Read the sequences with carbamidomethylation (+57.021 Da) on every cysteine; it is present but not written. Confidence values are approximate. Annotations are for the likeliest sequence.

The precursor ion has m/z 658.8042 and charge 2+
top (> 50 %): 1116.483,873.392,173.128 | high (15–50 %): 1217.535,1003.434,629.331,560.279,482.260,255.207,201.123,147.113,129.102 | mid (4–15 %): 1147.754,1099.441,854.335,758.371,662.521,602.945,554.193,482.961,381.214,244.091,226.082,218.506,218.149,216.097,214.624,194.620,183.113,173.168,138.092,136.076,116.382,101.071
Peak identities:
y1-H2O	129.10
imm(Y)	136.08
y1	147.11
a2	173.13
b2-H2O	183.11
b2	201.12
int(TN)	216.10
y2	218.15
int(NE-H2O)	226.08
int(NE)	244.09
y3	381.21
y4	482.26
y5	629.33
y6	758.37
y7	873.39
y9	1116.48
y10	1217.54
Candidates: {"VTNEDEFTYAK": "near certain, 99%"}
Calculated mass: 1315.5932 Da
Mass error: +0.5 ppm
Protein's organism: Paramecium tetraurelia
Observed mass: 1315.594 Da

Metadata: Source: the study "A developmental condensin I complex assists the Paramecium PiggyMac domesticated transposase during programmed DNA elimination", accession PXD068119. The biological source of the sample is Paramecium tetraurelia. Digestion: trypsin. Spectra from timsTOF Pro 2.